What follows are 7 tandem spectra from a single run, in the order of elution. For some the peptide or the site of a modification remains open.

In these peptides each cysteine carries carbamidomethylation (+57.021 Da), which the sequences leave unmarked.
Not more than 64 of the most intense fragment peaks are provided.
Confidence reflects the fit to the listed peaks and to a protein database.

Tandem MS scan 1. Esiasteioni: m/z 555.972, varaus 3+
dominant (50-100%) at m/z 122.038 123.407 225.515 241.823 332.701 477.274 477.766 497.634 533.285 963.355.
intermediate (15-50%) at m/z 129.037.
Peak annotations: nothing assigned
Sequence: unknown

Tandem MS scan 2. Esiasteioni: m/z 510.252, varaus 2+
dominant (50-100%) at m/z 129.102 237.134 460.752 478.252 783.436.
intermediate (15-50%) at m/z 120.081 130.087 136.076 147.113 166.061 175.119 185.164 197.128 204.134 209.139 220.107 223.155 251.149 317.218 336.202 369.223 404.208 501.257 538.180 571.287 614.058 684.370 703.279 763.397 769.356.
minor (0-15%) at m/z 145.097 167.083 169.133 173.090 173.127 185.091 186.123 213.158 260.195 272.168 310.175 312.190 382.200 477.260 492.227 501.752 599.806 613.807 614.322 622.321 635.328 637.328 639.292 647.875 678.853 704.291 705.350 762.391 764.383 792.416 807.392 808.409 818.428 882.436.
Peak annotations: y(1)+ (147.11); y(2)+ (204.13); y(3)+ (317.22); y(5)+ (622.32); y(6)+ (769.36); y(7)+ (882.44); b(2)+ (251.15); b(5)+ (703.28); y(1)-H2O+ (129.10); y(1)-NH3+ (130.09); y(2)-H2O+ (186.12); y(6)-CH4SO+ (705.35); b(5)-CH4SO+ (639.29); a(2)+ (223.16); parent-CH4SO++ (478.25)
Sequence: HLM(+15.99)W(+3.99)DLGK
Assignment confidence: fairly high, 90%
Molecular formula: C45H70N12O13S
Intensity explained: 28%
Cleavages seen: 6 of 7
Species: Homo sapiens

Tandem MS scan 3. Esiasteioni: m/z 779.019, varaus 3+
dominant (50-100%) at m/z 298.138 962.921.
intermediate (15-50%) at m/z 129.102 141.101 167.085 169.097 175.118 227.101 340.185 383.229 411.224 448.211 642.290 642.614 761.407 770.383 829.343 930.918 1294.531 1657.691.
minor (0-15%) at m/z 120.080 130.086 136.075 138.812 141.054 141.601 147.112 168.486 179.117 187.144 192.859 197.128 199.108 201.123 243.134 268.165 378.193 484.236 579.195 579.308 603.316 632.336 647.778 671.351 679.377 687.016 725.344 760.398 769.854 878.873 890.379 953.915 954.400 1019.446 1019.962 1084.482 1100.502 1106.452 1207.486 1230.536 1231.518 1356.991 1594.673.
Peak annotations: y(1)+ (175.12); y(4)+ (448.21); y(6)+ (642.29); y(8)+ (890.38); y(10)+ (1106.45); y(11)+ (1207.49); y(12)+ (1294.53); y(12)++ (647.78); y(15)+ (1657.69); y(15)++ (829.34); y(16)++ (878.87); y(18)++ (962.92); y(19)++ (1019.45); b(2)+ (169.10); b(3)+ (298.14); b(4)+ (411.22); b(6)+ (579.31); y(12)-CH4SO+ (1230.54); y(18)-CH4SO++ (930.92); y(18)-H2O++ (953.92); y(18)-NH3++ (954.40); a(2)+ (141.10); a(4)+ (383.23); internal PE-CO (199.11); internal PE (227.10); internal EL (243.13); internal PAV (268.17); internal PEL (340.19); internal PAVSE (484.24); imm(F) (120.08)
Sequence: APELPAVSEFSTSETM(+15.99)GHSADR
Assignment confidence: high, 99%
Molecular formula: C97H151N27O38S
Intensity explained: 64%
Cleavages seen: 12 of 21
Species: Homo sapiens

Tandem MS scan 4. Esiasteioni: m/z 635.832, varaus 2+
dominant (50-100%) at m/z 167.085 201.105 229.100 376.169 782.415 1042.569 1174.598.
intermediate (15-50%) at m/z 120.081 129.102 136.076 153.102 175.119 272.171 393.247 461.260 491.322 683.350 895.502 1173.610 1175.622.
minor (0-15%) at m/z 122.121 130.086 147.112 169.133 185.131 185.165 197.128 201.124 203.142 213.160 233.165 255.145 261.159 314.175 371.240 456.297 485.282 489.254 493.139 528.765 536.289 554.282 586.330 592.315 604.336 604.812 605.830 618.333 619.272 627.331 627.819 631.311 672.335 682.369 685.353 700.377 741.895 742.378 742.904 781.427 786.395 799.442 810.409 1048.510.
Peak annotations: y(1)+ (175.12); y(2)+ (272.17); y(3)+ (371.24); y(4)+ (485.28); y(5)+ (586.33); y(6)+ (683.35); y(7)+ (782.42); y(8)+ (895.50); y(9)+ (1042.57); y(10)+ (1173.61); b(2)+ (229.10); b(3)+ (376.17); b(4)+ (489.25); y(2)-NH3+ (255.15); a(2)+ (201.11); a(4)+ (461.26); internal VP-CO (169.13); internal IV-CO (185.17); internal VP (197.13); internal IV (213.16); internal FI-CO (233.17); internal FI (261.16); imm(F) (120.08)
Sequence: PMFIVN(-17.03)TNVPR
Assignment confidence: medium, 70%
Also possible: anything else, very low, 30%

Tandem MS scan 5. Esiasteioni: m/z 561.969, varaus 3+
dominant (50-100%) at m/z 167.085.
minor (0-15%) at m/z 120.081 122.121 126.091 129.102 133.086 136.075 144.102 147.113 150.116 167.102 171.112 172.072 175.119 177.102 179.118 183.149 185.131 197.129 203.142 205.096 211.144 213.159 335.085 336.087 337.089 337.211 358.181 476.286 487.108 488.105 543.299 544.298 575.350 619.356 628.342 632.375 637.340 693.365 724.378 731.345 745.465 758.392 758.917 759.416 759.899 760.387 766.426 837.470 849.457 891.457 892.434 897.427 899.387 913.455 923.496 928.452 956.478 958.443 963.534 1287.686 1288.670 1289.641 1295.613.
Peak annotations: y(1)+ (175.12); y(4)+ (476.29); y(5)+ (575.35); y(6)+ (632.38); y(7)+ (745.47); y(9)+ (963.53); b(2)+ (205.10); y(3)-H2O++ (179.12); a(2)+ (177.10); imm(F) (120.08)
Sequence: GFTPVAFAM(+15.99)LGVTTVR with an M+1 precursor
Assignment confidence: fairly high, 90%
Molecular formula: C77H123N19O21S
Intensity explained: 14%
Cleavages seen: 7 of 15
Species: Homo sapiens

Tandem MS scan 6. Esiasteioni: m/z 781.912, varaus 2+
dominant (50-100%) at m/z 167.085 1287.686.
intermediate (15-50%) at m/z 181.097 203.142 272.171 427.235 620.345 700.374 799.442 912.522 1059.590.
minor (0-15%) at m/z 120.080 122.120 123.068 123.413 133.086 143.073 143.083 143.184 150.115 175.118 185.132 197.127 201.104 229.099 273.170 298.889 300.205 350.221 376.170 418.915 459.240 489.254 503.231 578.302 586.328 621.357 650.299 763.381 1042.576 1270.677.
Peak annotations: y(1)+ (175.12); y(2)+ (272.17); y(6)+ (763.38); b(5)+ (700.37); b(6)+ (799.44); y(8)-NH3++ (503.23)
Sequence: IRNRCVM(+15.99)TSRPR with an M+1 precursor
Assignment confidence: low, 55%
Also possible: anything else, low, 45%

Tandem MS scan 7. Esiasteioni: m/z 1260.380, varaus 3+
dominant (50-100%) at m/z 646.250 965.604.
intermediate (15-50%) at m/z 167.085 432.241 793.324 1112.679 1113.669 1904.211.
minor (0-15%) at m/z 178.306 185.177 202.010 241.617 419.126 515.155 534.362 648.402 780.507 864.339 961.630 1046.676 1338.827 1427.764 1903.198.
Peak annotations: y(4)+ (432.24); y(9)+ (965.60); y(10)+ (1112.68); y(12)+ (1338.83); y(18)+ (1903.20); b(3)+ (419.13); b(5)+ (646.25); b(6)+ (793.32); b(7)+ (864.34); b(4)-H2O+ (515.16); internal PPLLI (534.36); y(18)+ 13C (1904.21)
Sequence: (+27.99)-M(+15.99)NENLFASFIAPTILGLPAAVLIILFPPLLIPTSK
Assignment confidence: low, 40%
Also possible: anything else, low, 60%

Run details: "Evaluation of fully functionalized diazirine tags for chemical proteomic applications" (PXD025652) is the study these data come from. The specimen is from Homo sapiens. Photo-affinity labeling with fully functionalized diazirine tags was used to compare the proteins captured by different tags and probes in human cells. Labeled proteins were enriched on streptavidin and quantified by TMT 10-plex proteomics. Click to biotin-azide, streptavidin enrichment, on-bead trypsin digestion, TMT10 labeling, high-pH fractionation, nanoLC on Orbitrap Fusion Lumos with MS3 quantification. The protease used was trypsin. The fragmentation method was HCD, and the measurements were made on Orbitrap Fusion Lumos.